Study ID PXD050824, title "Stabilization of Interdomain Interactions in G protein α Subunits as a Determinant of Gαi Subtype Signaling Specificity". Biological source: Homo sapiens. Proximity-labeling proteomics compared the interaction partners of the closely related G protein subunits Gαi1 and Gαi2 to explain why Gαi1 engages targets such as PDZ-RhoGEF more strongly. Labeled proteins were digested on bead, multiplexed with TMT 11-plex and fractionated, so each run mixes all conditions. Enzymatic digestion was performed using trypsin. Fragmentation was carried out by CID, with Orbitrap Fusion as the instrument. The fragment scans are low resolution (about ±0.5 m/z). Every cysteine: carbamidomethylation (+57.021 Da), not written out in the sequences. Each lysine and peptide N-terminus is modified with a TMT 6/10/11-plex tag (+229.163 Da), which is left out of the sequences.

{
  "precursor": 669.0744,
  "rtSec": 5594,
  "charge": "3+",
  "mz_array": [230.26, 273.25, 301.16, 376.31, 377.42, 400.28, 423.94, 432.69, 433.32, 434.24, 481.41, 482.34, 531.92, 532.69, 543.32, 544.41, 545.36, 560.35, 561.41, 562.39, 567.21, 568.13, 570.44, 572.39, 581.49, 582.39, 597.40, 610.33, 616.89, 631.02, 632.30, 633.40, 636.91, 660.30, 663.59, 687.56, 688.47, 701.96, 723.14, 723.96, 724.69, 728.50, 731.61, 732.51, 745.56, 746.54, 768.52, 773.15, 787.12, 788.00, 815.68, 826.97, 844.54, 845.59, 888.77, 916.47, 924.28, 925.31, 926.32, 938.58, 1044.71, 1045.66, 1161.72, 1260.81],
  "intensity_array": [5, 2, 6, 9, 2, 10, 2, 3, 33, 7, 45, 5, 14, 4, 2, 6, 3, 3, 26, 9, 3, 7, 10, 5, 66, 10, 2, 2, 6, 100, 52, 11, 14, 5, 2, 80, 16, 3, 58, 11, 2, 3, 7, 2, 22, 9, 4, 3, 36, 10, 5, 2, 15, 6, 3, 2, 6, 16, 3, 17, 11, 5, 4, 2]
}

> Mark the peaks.
y1 +K: 376.31
y2 +G: 433.32
y3 +Q: 561.41
y4 +A: 632.30
y5 +L: 745.56
y6 +V: 844.54
y8 +TV: 1044.71
b3²⁺ +KMQ: 423.94
b4²⁺ +D: 481.41
b5²⁺ +T: 531.92
b6 +V: 1161.72
b6²⁺: 581.49
b7 +V: 1260.81
b7²⁺: 631.02
b8²⁺ +L: 687.56
b9²⁺ +A: 723.14
b10²⁺ +Q: 787.12
b11²⁺ +G: 815.68
y3-NH3: 544.41
y5-NH3: 728.50
y1 13C: 377.42
y2 13C: 434.24
y3 13C: 562.39
y4 13C: 633.40
y5 13C: 746.54
y6 13C: 845.59

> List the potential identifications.
KMQDTVVLAQGK (prob. 99%)

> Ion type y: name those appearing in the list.
y1, y2, y3, y4, y5, y6 and y8.